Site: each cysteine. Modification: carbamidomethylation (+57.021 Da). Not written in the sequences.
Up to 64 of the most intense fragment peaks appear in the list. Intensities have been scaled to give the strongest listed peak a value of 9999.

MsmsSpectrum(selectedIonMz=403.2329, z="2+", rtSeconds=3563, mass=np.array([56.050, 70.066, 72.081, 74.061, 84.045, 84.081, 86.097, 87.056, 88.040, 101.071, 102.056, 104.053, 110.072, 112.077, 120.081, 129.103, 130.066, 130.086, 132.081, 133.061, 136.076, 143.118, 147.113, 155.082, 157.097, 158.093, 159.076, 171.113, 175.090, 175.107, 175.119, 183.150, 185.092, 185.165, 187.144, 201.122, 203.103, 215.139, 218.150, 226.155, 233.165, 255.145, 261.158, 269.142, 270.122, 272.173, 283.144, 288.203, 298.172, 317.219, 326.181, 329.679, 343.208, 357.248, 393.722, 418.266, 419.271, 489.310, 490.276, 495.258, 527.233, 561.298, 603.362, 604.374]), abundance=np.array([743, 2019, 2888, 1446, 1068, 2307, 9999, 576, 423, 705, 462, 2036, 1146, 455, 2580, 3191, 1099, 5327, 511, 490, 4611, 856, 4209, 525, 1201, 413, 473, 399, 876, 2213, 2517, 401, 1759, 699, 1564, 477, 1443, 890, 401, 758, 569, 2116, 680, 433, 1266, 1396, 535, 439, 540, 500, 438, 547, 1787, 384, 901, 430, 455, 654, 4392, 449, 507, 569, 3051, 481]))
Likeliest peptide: TTLFAPR
Match confidence: near certain, 99%
Elemental formula: C37H60N10O10
Calculated monoisotopic mass: 804.4494 Da
Precursor mass error: +2.3 ppm
Intensity explained: 46%
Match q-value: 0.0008
Protein: Xaa-Pro dipeptidase (CELE_K12C11.1, O44995)
Species: Caenorhabditis elegans
Precursor neutral mass: 804.451 Da
Annotation: Imm-P 70.066, a1 74.061, Imm-L/I 86.097, Imm-F 120.081, y1-NH3 158.093, a2 175.107, y1 175.119, b2-H2O 185.092, int(TL-CO) 187.144, b2 203.103, int(TL) 215.139, int(LF-CO) 233.165, y2-NH3 255.145, int(LF) 261.158, y2 272.173, y3-NH3 326.181, y3 343.208, y4 490.276, y5 603.362

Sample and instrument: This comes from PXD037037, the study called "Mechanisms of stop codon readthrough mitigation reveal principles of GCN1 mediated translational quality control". The study covers Caenorhabditis elegans and Homo sapiens. Proteins were digested with trypsin. Spectra were acquired by HCD fragmentation; the instrument was Q Exactive HF.